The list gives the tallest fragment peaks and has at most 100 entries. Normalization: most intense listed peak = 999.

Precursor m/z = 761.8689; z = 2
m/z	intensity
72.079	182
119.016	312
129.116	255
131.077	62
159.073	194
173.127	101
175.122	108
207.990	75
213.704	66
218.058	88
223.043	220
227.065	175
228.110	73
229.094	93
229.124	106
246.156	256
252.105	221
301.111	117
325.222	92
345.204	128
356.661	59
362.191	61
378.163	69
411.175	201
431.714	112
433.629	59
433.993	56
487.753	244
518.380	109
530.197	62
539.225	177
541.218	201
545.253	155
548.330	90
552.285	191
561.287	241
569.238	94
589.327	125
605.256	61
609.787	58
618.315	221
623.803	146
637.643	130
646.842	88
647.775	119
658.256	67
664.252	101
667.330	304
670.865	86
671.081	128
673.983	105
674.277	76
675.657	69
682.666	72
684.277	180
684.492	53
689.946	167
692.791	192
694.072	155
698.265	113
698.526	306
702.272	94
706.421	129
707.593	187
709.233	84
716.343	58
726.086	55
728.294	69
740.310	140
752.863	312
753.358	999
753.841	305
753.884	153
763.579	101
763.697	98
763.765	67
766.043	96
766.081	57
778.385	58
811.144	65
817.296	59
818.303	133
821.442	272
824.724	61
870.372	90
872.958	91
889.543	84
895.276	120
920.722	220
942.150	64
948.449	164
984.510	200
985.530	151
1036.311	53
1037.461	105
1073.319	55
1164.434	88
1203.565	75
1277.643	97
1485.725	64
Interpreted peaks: y1 (175.12), y2 (246.16), y6 (706.42), y7 (821.44), y8 (984.51), y9(2+) (561.29), y10(2+) (618.32), b2 (159.07), b5 (539.23), b6 (702.27), b7 (817.30), y2-NH3 (229.12), y6-NH3(2+) (345.20), y9-H2O(2+) (552.29), y10-NH3(2+) (609.79), b6-H2O (684.28), precursor-H2O(2+) (752.86), precursor-NH3(2+) (753.36), internal GEN (301.11), internal YDV (378.16), internal NHYD (530.20), V immonium (72.08)
Call: TGENHYDVYVVAR, 0.99
Monoisotopic mass: 1521.7212 Da
Error: +1.3 ppm
Bonds covered: 8 of 12
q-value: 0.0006
Taxon: Haloferax mediterranei

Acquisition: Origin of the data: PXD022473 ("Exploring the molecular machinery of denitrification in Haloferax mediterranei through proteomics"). The sample originates from Haloferax mediterranei ATCC 33500. Experimental condition: strain: R-4 (ATCC 33500); material: membrane fraction (detergent micelles); genotype: wild type; treatment: anaerobic with 50 mM nitrate (denitrifying); time: 6 days anaerobic incubation; medium: 20% salt water with 0.5% yeast extract; extract: Triton X-100 solubilised membrane proteins; method: reversed-phase peptide LC, positive ESI QTOF, Auto MS/MS. The peptides come from proteins digested with trypsin. Which fragmentation method? CID.